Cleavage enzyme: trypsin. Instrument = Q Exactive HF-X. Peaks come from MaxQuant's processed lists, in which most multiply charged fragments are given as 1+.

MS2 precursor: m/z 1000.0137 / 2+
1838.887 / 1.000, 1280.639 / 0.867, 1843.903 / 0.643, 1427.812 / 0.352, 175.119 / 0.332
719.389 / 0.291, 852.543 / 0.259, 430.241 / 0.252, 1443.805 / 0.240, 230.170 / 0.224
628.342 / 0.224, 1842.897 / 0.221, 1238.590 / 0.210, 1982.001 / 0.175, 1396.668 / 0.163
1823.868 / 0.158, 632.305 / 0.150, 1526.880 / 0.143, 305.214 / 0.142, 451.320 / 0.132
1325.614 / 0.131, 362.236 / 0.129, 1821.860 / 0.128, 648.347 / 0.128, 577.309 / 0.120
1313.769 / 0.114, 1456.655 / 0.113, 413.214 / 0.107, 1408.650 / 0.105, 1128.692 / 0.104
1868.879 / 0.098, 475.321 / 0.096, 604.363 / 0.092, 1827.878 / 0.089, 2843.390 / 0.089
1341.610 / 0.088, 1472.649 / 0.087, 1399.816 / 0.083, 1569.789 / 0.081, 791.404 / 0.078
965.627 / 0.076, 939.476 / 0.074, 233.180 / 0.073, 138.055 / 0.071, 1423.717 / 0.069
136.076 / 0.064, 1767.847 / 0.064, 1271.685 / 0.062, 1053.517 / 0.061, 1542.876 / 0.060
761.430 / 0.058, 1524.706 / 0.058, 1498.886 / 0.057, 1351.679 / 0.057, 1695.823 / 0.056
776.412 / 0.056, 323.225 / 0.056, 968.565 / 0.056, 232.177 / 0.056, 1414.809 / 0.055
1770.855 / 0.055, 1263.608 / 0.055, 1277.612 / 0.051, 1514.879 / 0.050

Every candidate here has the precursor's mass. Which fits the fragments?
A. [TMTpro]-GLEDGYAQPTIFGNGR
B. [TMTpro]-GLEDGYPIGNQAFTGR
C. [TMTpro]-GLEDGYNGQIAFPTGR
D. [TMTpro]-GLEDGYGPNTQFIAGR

Candidate C: [TMTpro]-GLEDGYNGQIAFPTGR.

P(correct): 99%
Peak annotations:
1280.639,y12
175.119,y1
719.389,b4
430.241,y4
1238.590,b9
632.305,y12-17^2
305.214,intact tag
362.236,b1
648.347,y6
577.309,y5
413.214,y4-17
475.321,b2
604.363,b3
1569.789,b12
939.476,b6
136.076,immonium Y
1053.517,b7
761.430,y7
1524.706,y14
1351.679,b10
776.412,b5
1263.608,y12-17